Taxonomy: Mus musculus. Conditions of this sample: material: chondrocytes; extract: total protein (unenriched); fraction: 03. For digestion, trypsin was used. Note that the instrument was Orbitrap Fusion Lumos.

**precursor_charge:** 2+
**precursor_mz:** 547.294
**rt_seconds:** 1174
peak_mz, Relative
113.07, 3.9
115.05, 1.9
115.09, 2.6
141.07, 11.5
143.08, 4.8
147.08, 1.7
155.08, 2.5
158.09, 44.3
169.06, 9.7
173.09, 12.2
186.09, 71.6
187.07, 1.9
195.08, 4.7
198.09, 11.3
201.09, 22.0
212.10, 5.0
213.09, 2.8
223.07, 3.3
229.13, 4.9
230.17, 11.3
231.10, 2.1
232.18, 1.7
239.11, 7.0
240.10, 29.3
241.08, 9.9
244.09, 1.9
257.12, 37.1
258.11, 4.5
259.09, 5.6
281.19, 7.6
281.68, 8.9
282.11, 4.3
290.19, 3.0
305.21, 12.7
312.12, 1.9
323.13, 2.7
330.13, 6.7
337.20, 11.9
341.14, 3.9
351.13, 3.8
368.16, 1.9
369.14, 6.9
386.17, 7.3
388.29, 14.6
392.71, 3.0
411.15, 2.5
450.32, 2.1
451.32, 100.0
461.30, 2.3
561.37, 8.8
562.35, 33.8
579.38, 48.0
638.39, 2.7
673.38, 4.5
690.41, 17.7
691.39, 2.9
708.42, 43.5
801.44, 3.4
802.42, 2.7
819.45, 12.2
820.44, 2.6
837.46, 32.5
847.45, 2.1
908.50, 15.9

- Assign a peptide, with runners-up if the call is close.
  - NAAEEQK[TMTpro] | near certain, 99%

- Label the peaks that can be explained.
  115.09 → internal-AA-CO
143.08 → internal-AA
158.09 → a2
169.06 → b2-NH3
173.09 → internal-AE-CO
186.09 → b2
201.09 → internal-AE
229.13 → a3
231.10 → internal-EE-CO
239.11 → b3-H2O
240.10 → b3-NH3
241.08 → internal-EE-H2O
257.12 → b3
258.11 → internal-EQ
259.09 → internal-EE
305.21 → tag ion
312.12 → internal-AEE-H2O
330.13 → internal-AEE
368.16 → b4-H2O
369.14 → b4-NH3
386.17 → b4
451.32 → y1
561.37 → y2-H2O
562.35 → y2-NH3
579.38 → y2
690.41 → y3-H2O
691.39 → y3-NH3
708.42 → y3
819.45 → y4-H2O
820.44 → y4-NH3
837.46 → y4
908.50 → y5